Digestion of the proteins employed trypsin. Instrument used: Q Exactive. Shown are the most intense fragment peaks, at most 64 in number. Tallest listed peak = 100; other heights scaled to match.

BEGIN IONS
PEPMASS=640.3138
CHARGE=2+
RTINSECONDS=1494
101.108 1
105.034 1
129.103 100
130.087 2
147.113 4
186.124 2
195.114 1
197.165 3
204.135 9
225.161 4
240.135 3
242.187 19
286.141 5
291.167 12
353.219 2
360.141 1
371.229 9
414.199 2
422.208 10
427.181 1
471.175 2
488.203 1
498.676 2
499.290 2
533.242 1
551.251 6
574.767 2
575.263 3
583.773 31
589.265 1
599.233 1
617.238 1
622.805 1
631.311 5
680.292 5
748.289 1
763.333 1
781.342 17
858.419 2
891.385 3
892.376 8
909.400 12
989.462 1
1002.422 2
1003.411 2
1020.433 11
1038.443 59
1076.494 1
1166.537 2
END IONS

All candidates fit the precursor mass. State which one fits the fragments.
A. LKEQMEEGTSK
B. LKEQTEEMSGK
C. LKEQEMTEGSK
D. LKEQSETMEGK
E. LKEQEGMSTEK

B, peptide LKEQTEEMSGK. b and y ions matched to peaks: 9 for A, 17 for B, 11 for C, 11 for D and 9 for E.

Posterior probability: 0.99
Explained peaks: 101.108: imm. K | 129.103: y1-H2O+ | 130.087: y1-NH3+ | 147.113: y1+ | 186.124: y2-H2O+ | 204.135: y2+ | 225.161: b2-NH3+ | 242.187: b2+ | 291.167: y3+ | 353.219: b3-H2O+ | 360.141: int TEE | 371.229: b3+ | 422.208: y4+ | 488.203: int EQTE | 499.290: b4+ | 533.242: y5-H2O+ | 551.251: y5+ | 574.767: y10-H2O++ | 575.263: y10-NH3++ | 583.773: y10++ | 631.311: precursor-H2O++ | 680.292: y6+ | 763.333: y7-H2O+ | 781.342: y7+ | 858.419: b7+ | 891.385: y8-H2O+ | 892.376: y8-NH3+ | 909.400: y8+ | 989.462: b8+ | 1020.433: y9-H2O+ | 1038.443: y9+ | 1076.494: b9+ | 1166.537: y10+